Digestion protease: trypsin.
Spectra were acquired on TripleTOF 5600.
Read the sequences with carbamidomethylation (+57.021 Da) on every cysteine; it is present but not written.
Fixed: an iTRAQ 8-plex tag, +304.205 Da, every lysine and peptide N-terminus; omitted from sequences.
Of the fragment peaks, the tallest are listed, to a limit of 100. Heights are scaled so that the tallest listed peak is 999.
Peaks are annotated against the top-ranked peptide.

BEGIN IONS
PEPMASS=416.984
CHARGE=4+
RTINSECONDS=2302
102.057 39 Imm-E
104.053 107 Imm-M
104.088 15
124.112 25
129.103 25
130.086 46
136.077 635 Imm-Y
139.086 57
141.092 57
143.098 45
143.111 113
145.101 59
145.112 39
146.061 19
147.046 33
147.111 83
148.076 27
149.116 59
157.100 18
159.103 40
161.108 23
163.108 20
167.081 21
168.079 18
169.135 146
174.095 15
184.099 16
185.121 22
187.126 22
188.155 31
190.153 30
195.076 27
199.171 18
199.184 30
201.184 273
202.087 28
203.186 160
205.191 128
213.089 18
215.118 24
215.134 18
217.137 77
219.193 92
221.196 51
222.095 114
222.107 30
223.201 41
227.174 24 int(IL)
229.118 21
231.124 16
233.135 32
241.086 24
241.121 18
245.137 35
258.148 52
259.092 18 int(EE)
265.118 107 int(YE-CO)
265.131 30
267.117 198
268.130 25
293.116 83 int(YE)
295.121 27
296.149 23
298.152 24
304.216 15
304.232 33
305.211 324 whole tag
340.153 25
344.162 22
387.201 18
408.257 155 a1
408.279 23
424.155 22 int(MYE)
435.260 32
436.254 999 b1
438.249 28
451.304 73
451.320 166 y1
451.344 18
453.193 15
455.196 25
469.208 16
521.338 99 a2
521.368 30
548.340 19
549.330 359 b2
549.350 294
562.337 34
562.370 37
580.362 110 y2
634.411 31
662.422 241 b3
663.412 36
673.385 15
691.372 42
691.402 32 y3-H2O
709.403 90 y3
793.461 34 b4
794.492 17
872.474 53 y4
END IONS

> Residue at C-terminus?
Residue: lysine (K).

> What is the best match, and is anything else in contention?
MILMYEEK (0.99)

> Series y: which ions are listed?
y1, y2, y3 and y4.

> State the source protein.
Allograft inflammatory factor 1 (AIF1, A0ABI7ZBC4), residues 130 to 137.

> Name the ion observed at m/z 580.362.
m/z: 580.362 | Ion: y2 | Description: the last 2 residues (EK), charge 1+

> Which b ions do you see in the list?
b1, b2, b3 and b4.